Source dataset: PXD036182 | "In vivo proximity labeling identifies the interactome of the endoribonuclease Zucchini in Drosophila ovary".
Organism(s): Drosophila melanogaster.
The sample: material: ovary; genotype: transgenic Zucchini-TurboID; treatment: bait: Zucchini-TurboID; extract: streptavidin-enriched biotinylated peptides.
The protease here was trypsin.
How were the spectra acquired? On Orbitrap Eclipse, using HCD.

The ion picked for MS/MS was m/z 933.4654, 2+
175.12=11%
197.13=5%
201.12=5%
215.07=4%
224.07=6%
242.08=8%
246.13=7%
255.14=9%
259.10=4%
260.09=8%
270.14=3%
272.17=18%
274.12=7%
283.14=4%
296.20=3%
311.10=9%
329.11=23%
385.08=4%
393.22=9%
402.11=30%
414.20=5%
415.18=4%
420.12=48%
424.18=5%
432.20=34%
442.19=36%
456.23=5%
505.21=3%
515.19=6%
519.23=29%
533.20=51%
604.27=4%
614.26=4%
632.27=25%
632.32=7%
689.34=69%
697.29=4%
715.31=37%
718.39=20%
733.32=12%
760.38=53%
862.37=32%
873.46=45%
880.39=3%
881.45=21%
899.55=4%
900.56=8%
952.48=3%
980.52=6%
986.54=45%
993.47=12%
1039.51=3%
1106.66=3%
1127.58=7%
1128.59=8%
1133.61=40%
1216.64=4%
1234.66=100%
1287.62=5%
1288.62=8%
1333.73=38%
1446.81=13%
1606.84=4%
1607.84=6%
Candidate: (cam)-DSC(cam)LVTFLLAGISC(cam)PR, 65% / D(cam)SC(cam)LVTFLLAGISC(cam)PR, 5%
Interpreted peaks, assuming the first: 175.12: y1; 201.12: internal VT; 242.08: b2-18; 246.13: internal C(cam)L-28; 255.14: y2-17; 260.09: b2; 272.17: y2; 274.12: internal C(cam)L; 402.11: b3-18; 415.18: y3-17; 420.12: b3; 432.20: y3; 505.21: a4; 515.19: b4-18; 519.23: y4; 533.20: b4; 604.27: a5; 614.26: b5-18; 632.27: b5; 632.32: y5; 689.34: y6; 715.31: b6-18; 733.32: b6; 760.38: y7; 862.37: b7-18; 873.46: y8; 880.39: b7; 986.54: y9; 993.47: b8; 1133.61: y10; 1216.64: y11-18; 1234.66: y11; 1333.73: y12; 1446.81: y13; 1606.84: y14; 1607.84: y14 iso1